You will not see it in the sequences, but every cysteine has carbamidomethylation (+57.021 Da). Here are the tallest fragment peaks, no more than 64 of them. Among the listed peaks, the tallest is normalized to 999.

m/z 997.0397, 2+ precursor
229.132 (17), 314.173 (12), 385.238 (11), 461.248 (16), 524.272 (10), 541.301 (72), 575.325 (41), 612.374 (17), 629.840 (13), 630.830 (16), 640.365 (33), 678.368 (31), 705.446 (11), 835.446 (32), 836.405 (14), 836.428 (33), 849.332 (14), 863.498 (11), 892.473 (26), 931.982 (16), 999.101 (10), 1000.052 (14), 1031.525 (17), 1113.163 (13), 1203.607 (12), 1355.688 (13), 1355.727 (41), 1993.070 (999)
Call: LPLPGNLSAVGNIGDATLDR
Confidence: low
Observed mass: 1992.065 Da
Interpreted peaks: 575.325 -> y5; 1031.525 -> y10; 863.498 -> b9; 931.982 -> y19-NH3++; 1993.070 -> p

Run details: The sample derives from Caulobacter vibrioides NA1000. The peptides result from digestion with trypsin. Mass spectrometer: timsTOF Pro.